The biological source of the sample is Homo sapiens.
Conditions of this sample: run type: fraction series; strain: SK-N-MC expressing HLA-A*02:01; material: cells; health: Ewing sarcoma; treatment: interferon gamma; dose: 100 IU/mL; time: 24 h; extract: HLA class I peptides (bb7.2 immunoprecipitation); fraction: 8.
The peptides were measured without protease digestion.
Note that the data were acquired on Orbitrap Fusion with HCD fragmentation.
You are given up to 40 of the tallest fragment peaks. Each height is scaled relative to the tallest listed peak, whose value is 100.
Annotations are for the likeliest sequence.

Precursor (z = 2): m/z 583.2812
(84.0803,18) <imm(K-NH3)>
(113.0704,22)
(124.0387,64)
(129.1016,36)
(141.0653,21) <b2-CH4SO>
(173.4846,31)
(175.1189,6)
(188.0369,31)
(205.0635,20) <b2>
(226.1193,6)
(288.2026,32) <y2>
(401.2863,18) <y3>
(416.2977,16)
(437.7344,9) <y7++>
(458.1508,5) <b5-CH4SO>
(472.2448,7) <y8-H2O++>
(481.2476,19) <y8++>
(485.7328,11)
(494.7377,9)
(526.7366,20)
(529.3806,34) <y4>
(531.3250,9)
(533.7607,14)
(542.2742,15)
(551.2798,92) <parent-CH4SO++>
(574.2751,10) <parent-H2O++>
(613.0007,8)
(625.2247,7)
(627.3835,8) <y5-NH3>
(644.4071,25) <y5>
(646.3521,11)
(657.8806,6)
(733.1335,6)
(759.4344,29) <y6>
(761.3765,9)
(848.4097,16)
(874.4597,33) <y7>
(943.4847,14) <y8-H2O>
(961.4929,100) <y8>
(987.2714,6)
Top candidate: GM[Oxidation]SDDDKIRL
Confidence: high, 99%
Runners-up: none found
Modifications: oxidation on M2; Calculated mass: 1164.5445 Da; Precursor error: +2.9 ppm; Explained intensity: 58%; Bonds covered: 7 of 9; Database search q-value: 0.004; Species: Homo sapiens